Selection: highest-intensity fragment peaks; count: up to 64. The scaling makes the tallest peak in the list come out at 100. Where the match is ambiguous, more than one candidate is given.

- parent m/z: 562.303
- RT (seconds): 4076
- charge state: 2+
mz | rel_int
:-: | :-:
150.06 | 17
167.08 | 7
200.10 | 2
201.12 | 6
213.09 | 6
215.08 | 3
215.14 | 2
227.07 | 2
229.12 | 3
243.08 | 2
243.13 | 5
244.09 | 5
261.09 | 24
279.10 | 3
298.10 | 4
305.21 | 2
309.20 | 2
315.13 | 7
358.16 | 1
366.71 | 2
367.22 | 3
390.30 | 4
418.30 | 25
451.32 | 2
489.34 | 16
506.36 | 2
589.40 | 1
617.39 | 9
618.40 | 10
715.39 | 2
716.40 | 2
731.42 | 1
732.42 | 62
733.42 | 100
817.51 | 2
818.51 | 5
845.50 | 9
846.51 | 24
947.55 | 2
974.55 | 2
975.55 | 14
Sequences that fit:
1. (+304.21)-IAQDLEM (almost certain, 99%)
Molecular formula: C42[13C]7H83N9[15N]2O16S; Backbone bonds with an ion: 6 of 6; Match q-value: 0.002; Observed mass: 1122.591 Da; Peptide ends: one end was not made by the enzyme
Fragment matches:
150.06 → y1
200.10 → internal AQ
201.12 → internal DL-CO
215.14 → internal LE-CO
229.12 → internal DL
243.13 → internal LE
244.09 → internal QD
261.09 → y2-H2O
279.10 → y2
305.21 → cleaved tag
315.13 → internal AQD
358.16 → internal DLE
390.30 → a1
418.30 → b1
489.34 → b2
589.40 → a3
617.39 → b3
715.39 → b4-NH3
732.42 → b4
817.51 → a5
845.50 → b5
974.55 → b6

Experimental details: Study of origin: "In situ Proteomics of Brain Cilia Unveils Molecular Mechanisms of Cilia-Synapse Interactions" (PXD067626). The sample was obtained from Mus musculus. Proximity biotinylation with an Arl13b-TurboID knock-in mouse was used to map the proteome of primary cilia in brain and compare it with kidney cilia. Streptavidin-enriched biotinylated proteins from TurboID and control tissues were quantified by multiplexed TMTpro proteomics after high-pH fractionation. Experimental condition: extract: streptavidin-enriched biotinylated proteins; fraction: fraction 1. Protein digestion was performed with trypsin. The method of fragmentation was HCD.